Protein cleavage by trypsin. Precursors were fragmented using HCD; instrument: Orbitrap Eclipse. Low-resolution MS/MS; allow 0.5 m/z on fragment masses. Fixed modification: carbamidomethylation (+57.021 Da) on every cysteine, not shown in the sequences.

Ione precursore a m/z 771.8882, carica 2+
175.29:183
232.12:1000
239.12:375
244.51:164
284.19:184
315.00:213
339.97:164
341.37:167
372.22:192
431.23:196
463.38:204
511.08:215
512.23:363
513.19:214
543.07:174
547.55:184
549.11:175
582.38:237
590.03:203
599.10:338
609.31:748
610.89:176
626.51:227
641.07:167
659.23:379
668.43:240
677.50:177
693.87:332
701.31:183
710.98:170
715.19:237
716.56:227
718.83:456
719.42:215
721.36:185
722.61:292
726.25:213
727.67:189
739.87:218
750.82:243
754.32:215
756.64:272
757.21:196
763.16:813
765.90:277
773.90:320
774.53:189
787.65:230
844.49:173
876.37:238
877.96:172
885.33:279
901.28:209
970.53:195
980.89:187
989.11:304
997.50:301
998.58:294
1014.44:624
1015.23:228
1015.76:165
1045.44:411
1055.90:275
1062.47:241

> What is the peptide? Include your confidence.
1. VRELCENLPAEGR: near certain

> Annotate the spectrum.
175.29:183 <unknown>
232.12:1000 <y2>
239.12:375 <b2-NH3>
244.51:164 <unknown>
284.19:184 <unknown>
315.00:213 <unknown>
339.97:164 <unknown>
341.37:167 <unknown>
372.22:192 <unknown>
431.23:196 <unknown>
463.38:204 <unknown>
511.08:215 <unknown>
512.23:363 <y5-NH3>
513.19:214 <unknown>
543.07:174 <unknown>
547.55:184 <unknown>
549.11:175 <unknown>
582.38:237 <unknown>
590.03:203 <unknown>
599.10:338 <unknown>
609.31:748 <unknown>
610.89:176 <unknown>
626.51:227 <unknown>
641.07:167 <unknown>
659.23:379 <unknown>
668.43:240 <unknown>
677.50:177 <unknown>
693.87:332 <unknown>
701.31:183 <unknown>
710.98:170 <unknown>
715.19:237 <unknown>
716.56:227 <unknown>
718.83:456 <unknown>
719.42:215 <unknown>
721.36:185 <unknown>
722.61:292 <unknown>
726.25:213 <unknown>
727.67:189 <unknown>
739.87:218 <unknown>
750.82:243 <unknown>
754.32:215 <unknown>
756.64:272 <unknown>
757.21:196 <unknown>
763.16:813 <precursor-H2O++>
765.90:277 <unknown>
773.90:320 <unknown>
774.53:189 <unknown>
787.65:230 <unknown>
844.49:173 <unknown>
876.37:238 <unknown>
877.96:172 <unknown>
885.33:279 <y8>
901.28:209 <b7>
970.53:195 <unknown>
980.89:187 <unknown>
989.11:304 <unknown>
997.50:301 <b8-NH3>
998.58:294 <unknown>
1014.44:624 <b8>
1015.23:228 <unknown>
1015.76:165 <unknown>
1045.44:411 <y9>
1055.90:275 <unknown>
1062.47:241 <unknown>